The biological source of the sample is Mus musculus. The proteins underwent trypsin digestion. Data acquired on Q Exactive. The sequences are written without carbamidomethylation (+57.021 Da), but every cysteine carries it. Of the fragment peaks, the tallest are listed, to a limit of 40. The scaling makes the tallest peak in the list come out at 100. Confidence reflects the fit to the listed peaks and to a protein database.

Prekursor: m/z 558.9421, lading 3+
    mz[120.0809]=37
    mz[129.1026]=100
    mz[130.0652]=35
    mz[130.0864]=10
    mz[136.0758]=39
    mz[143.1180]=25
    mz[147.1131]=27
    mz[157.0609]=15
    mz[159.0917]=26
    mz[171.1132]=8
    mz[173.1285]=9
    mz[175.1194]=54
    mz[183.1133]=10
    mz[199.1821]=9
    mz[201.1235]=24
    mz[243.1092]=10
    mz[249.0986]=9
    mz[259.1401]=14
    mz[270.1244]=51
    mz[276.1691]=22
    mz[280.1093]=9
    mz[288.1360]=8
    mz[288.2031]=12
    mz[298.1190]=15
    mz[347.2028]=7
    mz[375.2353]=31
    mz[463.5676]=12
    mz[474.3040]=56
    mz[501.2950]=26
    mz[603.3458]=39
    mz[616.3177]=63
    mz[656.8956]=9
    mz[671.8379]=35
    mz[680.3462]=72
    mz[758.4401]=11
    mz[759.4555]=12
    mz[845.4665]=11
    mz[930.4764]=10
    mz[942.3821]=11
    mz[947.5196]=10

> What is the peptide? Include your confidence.
EWQDDRELEVVTR
P(correct): 99%
Competing matches: -

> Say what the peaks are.
175.1194 y1, 276.1691 y2, 375.2353 y3, 474.3040 y4, 603.3458 y5, 845.4665 y7, 501.2950 y8²⁺, 616.3177 y10²⁺, 680.3462 y11²⁺, 259.1401 y2-NH3, 671.8379 y11-NH3²⁺, 298.1190 b2-H2O, 288.1360 a2, 173.1285 int(VT-CO), 183.1133 int(VT-H2O), 201.1235 int(VT), 159.0917 Imm-W

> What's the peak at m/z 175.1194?
At m/z 175.1194: y1, corresponding to the last residue (R), charge 1+.